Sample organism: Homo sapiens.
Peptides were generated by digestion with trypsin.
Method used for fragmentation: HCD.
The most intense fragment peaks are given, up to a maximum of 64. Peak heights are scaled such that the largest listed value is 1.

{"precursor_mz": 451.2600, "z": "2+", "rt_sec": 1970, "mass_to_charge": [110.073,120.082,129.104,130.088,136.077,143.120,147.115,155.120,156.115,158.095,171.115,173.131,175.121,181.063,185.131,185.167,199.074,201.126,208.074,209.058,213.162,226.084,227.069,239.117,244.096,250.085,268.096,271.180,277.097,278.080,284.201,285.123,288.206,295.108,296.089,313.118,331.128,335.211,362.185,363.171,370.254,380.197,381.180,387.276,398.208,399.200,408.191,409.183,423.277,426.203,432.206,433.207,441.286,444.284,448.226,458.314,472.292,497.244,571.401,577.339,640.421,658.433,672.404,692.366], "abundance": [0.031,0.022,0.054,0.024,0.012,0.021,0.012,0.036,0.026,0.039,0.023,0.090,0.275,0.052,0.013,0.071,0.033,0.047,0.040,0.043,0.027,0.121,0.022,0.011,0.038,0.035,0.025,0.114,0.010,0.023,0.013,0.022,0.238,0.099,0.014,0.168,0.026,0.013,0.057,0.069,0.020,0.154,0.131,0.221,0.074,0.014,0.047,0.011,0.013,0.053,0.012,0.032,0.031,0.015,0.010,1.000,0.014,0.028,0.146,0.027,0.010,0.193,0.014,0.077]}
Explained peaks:
ion	m/z
y(1)	175.121
y(2)	288.206
y(3)	387.276
y(4)	458.314
y(5)	571.401
y(6)	658.433
b(2)	244.096
b(3)	331.128
y(1)-NH3	158.095
y(2)-NH3	271.180
y(3)-NH3	370.254
y(4)-NH3	441.286
y(6)-H2O	640.421
b(2)-H2O	226.084
b(2)-NH3	227.069
b(3)-H2O	313.118
b(4)-H2O	426.203
b(5)-H2O	497.244
internal-AV-CO	143.120
internal-AV	171.115
internal-SI-CO	173.131
internal-IA	185.131
internal-VL-CO	185.167
internal-SI	201.126
internal-VL	213.162
internal-IAV	284.201
Candidate: ENSIAVLR (0.99)
Calculated mass: 900.5029 Da
Species: Homo sapiens
Neutral mass: 900.505 Da
Residues whose order the peaks leave open: E1-N2